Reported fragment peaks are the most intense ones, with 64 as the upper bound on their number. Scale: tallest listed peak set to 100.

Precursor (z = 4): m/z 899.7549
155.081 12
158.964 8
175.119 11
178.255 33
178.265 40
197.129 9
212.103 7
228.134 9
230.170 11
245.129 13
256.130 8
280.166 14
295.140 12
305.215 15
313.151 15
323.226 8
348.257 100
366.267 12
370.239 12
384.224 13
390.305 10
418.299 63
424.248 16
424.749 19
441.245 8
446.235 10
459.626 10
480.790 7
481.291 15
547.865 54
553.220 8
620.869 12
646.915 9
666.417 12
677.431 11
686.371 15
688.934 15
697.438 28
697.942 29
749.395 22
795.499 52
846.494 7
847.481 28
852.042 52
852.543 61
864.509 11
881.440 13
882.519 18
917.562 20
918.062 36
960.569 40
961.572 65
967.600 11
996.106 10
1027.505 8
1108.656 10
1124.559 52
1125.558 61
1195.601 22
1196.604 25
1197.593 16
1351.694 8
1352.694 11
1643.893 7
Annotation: 175.119 y1, 749.395 y6, 1027.505 y8, 1124.559 y9, 1195.601 y10, 1351.694 y12, 418.299 b1, 547.865 b4^2, 646.915 b6^2, 697.438 b7^2, 795.499 b9^2, 852.042 b10^2, 917.562 b11^2, 390.305 a1, 212.103 internal GPG, 228.134 internal GVA, 256.130 internal PGT, 313.151 internal GPGT, 677.431 internal PFK(tmtpro), 305.215 whole tag, 697.942 b7^2 isotope, 852.543 b10^2 isotope, 918.062 b11^2 isotope, 1125.558 y9 isotope, 1196.604 y10 isotope, 1352.694 y12 isotope
Proposed peptide: (tmtpro)-LPFK(tmtpro)PTTPVIMVGPGTGVAPFMGFIQER, strong, 90%
Modified residues: a TMTpro tag on the N-terminus and a TMTpro tag on K4
Calculated monoisotopic mass: 3594.9956 Da
Backbone bonds with an ion: 13 of 27
Protein: NADPH--cytochrome P450 reductase (Por, P37040)
Residues: 520-547
Residues the ladder does not order: P2-K4, P5-T6, P8-V9, V12-T16, G17-V18, F21-M22, G23-E27

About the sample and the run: The material is from Mus musculus. Sample conditions: material: heart. Digestion was done with trypsin. Instrument and fragmentation method: Orbitrap Fusion Lumos, HCD.